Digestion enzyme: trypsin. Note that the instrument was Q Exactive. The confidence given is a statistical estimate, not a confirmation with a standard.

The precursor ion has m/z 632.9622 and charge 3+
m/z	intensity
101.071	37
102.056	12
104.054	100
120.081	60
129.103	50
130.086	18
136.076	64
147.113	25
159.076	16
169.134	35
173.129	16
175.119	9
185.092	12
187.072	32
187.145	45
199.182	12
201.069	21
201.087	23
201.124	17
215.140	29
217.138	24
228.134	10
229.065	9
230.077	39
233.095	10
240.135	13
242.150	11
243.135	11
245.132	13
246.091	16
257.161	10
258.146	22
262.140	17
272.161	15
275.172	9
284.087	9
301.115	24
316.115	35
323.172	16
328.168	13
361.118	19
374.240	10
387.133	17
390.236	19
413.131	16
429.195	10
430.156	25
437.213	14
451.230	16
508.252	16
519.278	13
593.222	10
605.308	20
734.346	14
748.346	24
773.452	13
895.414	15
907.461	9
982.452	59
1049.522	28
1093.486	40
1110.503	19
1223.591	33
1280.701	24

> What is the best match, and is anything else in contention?
1) MNDAEIIQSFDNEKDK, probability 0.99

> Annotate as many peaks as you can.
Q immonium	101.071
E immonium	102.056
M immonium	104.054
F immonium	120.081
y(1)-H2O	129.103
y(1)-NH3	130.086
y(1)	147.113
b(2)-NH3	229.065
b(2)	246.091
y(2)	262.140
NDA internal	301.115
DAE internal	316.115
b(3)	361.118
y(3)	390.236
DAEI internal	429.195
NDAE internal	430.156
y(4)	519.278
y(6)	748.346
y(7)	895.414
y(8)	982.452
y(9)-NH3	1093.486
y(9)	1110.503
y(10)	1223.591

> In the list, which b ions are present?
b2 and b3.

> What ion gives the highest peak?
The ion M immonium accounts for m/z 104.054: the immonium ion of methionine.